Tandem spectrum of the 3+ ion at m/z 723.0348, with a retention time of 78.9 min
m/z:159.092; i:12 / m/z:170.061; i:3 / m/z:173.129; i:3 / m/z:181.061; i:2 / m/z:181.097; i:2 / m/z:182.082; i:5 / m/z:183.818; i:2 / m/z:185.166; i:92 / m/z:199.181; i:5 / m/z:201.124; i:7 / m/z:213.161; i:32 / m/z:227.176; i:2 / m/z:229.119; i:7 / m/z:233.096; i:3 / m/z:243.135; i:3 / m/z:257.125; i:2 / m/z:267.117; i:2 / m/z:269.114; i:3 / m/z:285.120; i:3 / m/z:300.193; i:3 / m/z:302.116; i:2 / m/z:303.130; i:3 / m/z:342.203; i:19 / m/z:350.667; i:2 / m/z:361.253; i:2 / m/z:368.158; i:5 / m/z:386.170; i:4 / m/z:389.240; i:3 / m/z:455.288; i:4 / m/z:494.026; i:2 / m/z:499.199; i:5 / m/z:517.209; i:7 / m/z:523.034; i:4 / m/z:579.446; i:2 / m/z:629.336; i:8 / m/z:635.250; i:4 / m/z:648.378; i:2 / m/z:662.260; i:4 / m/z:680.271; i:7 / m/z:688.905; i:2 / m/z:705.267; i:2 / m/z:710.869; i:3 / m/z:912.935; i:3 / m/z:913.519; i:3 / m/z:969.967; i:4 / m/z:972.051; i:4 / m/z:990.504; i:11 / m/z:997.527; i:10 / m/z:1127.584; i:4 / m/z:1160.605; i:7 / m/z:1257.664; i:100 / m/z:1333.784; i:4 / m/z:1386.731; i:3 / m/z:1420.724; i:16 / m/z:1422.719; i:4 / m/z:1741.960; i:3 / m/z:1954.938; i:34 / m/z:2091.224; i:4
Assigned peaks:
389.240	y3 +KEI
990.504	y8
1160.605	y10 +GI
1257.664	y11 +P
629.336	y11(2+)
1420.724	y12 +Y
710.869	y12(2+)
1954.938	y18
213.161	b2 +VL
300.193	b3 +S
243.135	y2-H2O
185.166	a2
173.129	int. LS-CO
201.124	int. LS
233.096	int. TM
303.130	int. SGGT
ID: VLSGGTTMYPGIADRMQKEI
Est. probability: 0.90
Molecular formula: C93H155N25O30S2
Explained intensity: 65%
Bond coverage: 7 of 19
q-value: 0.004
Order taken from the database: V1-L2, G4-M8, G11-I12, A13-Q17, K18-I20

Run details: The sample was taken from Homo sapiens. The study sought tumor-specific antigens for an anti-leukemia vaccine by deep profiling of MHC class I-presented peptides from primary acute myeloid leukemia samples of 19 patients. Immunopeptidomes were searched against personalized canonical proteomes derived from each patient's RNA sequencing. One patient sample was expanded as a xenograft tumor in immunodeficient mice. The sample: material: leukemic blasts; clinical group: acute myeloid leukemia; extract: MHC class I peptides. The peptides were analyzed without enzymatic digestion. What were the spectra measured on? Q Exactive HF.